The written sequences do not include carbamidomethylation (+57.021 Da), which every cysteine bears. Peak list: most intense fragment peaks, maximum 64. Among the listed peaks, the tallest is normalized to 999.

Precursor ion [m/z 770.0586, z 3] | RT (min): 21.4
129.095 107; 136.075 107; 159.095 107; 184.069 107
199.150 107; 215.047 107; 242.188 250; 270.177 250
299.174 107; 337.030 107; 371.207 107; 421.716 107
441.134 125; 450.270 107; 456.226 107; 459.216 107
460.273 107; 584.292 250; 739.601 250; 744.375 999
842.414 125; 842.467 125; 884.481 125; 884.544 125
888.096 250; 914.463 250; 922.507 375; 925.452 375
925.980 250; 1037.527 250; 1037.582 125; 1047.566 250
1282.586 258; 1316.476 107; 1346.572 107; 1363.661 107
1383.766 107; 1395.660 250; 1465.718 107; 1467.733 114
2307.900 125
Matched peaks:
922.507 → y8
1282.586 → y11
584.292 → y10^2+
1395.660 → y12
299.174 → y5^2+
421.716 → b9^2+
459.216 → b4
460.273 → y4
1465.718 → b15-H2O
First choice: NKSEVAAAAALDMNPDLHIEAK
Reliability: 90%
Modified residues: none
Monoisotopic mass: 2307.1529 Da
Precursor error: +0.5 ppm
Explained intensity: 22%
Cleavages seen: 8 of 21

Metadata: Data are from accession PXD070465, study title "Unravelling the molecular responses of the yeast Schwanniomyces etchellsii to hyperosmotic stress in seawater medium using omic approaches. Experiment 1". Experimental condition: organism: Schwanniomyces etchellsii; strain: CECT 11406; material: yeast cells. Enzyme: trypsin. Spectra were acquired on TripleTOF 6600+.